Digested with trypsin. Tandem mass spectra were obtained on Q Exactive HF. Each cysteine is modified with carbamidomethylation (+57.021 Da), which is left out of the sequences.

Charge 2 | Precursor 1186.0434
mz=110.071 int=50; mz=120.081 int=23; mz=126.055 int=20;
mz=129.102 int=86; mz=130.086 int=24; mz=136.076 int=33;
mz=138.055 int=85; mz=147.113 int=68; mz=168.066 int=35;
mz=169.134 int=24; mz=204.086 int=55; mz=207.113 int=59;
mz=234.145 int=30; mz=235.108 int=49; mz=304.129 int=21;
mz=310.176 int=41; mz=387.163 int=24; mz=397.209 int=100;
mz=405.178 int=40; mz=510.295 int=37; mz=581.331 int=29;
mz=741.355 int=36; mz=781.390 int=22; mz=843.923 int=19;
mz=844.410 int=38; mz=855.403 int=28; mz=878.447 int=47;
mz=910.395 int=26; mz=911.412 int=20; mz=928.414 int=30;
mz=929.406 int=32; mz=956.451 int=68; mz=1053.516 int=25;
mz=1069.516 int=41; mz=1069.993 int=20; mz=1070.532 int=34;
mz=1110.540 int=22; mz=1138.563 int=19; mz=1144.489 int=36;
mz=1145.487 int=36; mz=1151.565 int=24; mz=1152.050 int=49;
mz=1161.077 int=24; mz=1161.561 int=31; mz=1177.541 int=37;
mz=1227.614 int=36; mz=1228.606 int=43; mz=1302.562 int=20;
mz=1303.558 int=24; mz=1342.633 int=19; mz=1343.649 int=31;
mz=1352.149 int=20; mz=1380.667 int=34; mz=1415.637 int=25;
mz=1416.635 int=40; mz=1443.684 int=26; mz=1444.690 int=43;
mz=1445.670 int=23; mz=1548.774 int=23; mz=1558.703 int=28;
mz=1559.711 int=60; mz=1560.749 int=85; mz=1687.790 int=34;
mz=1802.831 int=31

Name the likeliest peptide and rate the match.
SFSTFDKDTDSAITNCALSYK (confidence 99%)

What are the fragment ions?
y1 = 147.113, y2 = 310.176, y3 = 397.209, y4 = 510.295, y5 = 581.331, y6 = 741.355, y7 = 855.403, y8 = 956.451, y11 = 1227.614, y12 = 1342.633, y13 = 1443.684, y14 = 1558.703, b2 = 235.108, b8 = 928.414, b10 = 1144.489, b12 = 1302.562, b13 = 1415.637, y1-18 = 129.102, y1-17 = 130.086, b3-18 = 304.129, b4-18 = 405.178, b8-18 = 910.395, a2 = 207.113, precursor-17^2 = 1177.541, imm F = 120.081, imm Y = 136.076, b10+i = 1145.487, b12+i = 1303.558, b13+i = 1416.635, y13+i = 1444.690

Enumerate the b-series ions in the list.
b2, b8, b10, b12 and b13.

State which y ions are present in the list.
y1, y2, y3, y4, y5, y6, y7, y8, y11, y12, y13 and y14.

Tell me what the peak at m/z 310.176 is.
m/z 310.176 is labelled y2, which refers to the last 2 residues (YK), charge 1+.